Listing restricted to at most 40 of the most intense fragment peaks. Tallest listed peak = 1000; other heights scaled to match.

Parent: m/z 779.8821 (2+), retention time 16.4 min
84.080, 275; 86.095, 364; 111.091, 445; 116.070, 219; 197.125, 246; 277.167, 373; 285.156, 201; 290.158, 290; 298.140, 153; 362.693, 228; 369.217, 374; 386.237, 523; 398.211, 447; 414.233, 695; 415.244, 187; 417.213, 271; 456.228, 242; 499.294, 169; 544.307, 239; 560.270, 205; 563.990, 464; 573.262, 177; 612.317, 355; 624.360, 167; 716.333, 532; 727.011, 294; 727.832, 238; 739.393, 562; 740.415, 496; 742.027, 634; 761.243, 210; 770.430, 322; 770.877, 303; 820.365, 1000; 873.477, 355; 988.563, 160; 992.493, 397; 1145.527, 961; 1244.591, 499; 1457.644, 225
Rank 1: KGEVPIDPPTGMCSK (moderate)
Neutral mass: 1557.750 Da
Identified fragments: 84.080 (immonium K-NH3), 86.095 (immonium L/I), 298.140 (b(3)-NH3), 386.237 (a(4)), 414.233 (b(4)), 573.262 (y(11)^2), 624.360 (b(6)), 739.393 (b(7)), 770.877 (parent-H2O^2), 820.365 (y(8)), 1145.527 (y(11)), 1244.591 (y(12))

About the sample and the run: Proteins were proteolysed with trypsin. Frag. method: CID.